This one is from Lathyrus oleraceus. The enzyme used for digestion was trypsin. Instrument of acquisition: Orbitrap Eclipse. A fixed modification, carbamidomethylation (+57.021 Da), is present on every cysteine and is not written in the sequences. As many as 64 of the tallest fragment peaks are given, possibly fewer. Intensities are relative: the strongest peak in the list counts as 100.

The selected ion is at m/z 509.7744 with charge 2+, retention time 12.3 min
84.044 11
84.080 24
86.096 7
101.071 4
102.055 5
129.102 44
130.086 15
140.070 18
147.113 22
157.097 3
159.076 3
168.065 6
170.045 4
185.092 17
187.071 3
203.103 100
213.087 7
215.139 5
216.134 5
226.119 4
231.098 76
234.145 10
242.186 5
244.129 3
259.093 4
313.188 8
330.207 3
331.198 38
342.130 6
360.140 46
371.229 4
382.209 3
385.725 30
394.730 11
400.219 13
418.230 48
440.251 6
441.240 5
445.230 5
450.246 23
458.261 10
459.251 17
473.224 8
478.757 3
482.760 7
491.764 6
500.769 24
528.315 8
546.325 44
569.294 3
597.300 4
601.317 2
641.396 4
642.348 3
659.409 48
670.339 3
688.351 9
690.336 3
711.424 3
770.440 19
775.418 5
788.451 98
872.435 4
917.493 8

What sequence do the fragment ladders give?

Converting the precursor at m/z 509.7744 (2+) to neutral mass gives 1017.534 Da.

y series | from C-terminus | start H2O + H+ (19.018):
y1 147.113: +128.095 = K
y2 234.145: +87.032 = S
y3 331.198: +97.053 = P
y4 418.230: +87.032 = S
y5 546.325: +128.095 = K
y6 659.409: +113.084 = L/I
y7 788.451: +129.042 = E
y8 917.493: +129.042 = E
Gap between the last y ion and the whole peptide (MH+): 101.05 = T

The b ions, taken from the N-terminus, build up from a proton (1.007):
b2 231.098: +230.091 = a gap that could be E + T, or M + V
b3 360.140: +129.042 = E
b4 473.224: +113.084 = L/I
b5 601.317: +128.093 = K
b6 688.351: +87.034 = S
b8 872.435: +184.084 = a gap that could be P + S
What is left from the last b ion to MH+ less water: 128.10 = K

The match is TEEIKSPSK (calculated mass 1017.534 Da). Telling L from I takes more than these masses.

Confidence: very high
Fragment assignments: 147.113 [y1] | 234.145 [y2] | 331.198 [y3] | 418.230 [y4] | 546.325 [y5] | 659.409 [y6] | 330.207 [y6++] | 788.451 [y7] | 394.730 [y7++] | 917.493 [y8] | 459.251 [y8++] | 231.098 [b2] | 360.140 [b3] | 473.224 [b4] | 601.317 [b5] | 688.351 [b6] | 872.435 [b8] | 129.102 [y1-H2O] | 130.086 [y1-NH3] | 216.134 [y2-H2O] | 313.188 [y3-H2O] | 400.219 [y4-H2O] | 528.315 [y5-H2O] | 641.396 [y6-H2O] | 770.440 [y7-H2O] | 385.725 [y7-H2O++] | 450.246 [y8-H2O++] | 213.087 [b2-H2O] | 342.130 [b3-H2O] | 670.339 [b6-H2O] | 203.103 [a2] | 445.230 [a4] | 500.769 [prec-H2O++] | 157.097 [int(SP-CO)] | 185.092 [int(SP)] | 242.186 [int(IK)] | 259.093 [int(EE)] | 371.229 [int(EIK)] | 458.261 [int(EIKS)] | 84.044 [imm(E-H2O)] | 84.080 [imm(K-NH3)] | 86.096 [imm(L/I)] | 102.055 [imm(E)]